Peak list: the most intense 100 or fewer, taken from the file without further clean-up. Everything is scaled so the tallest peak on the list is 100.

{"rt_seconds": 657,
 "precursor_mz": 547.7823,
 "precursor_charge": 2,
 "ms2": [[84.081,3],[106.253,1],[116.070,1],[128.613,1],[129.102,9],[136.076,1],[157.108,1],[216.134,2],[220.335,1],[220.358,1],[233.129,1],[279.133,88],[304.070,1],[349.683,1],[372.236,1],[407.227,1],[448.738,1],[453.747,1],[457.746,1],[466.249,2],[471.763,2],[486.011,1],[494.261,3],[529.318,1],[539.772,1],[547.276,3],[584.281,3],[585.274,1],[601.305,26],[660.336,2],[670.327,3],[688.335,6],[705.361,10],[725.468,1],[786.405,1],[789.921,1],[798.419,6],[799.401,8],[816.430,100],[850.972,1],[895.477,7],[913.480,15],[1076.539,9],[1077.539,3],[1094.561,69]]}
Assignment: RSKNDSKPY, 0.99
Modified residues: none; Molecular formula: C46H75N15O16; Calculated monoisotopic mass: 1093.5516 Da; Precursor mass error: -1.4 ppm; Explained intensity: 87%; Bond coverage: 5 of 8
Peaks accounted for: immonium K-17 84.081, immonium Y 136.076, int. SK 216.134, y2 279.133, b3 372.236, y3 407.227, y4 494.261, b5-17 584.281, b5 601.305, a6 660.336, b6-18 670.327, b6 688.335, b7-18 798.419, b7-17 799.401, b7 816.430, b8-18 895.477, b8 913.480, precursor 1094.561

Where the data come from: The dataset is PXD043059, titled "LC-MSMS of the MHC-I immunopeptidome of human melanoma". Derived from Homo sapiens. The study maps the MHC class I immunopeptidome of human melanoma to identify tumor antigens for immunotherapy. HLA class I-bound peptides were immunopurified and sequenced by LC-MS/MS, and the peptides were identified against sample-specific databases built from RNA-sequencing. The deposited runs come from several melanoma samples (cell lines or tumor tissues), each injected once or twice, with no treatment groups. Recorded for this sample: extract: MHC class I immunoprecipitated peptides. The spectra come from peptides that were not subjected to protease digestion. Mass spectrometer used: orbitrap.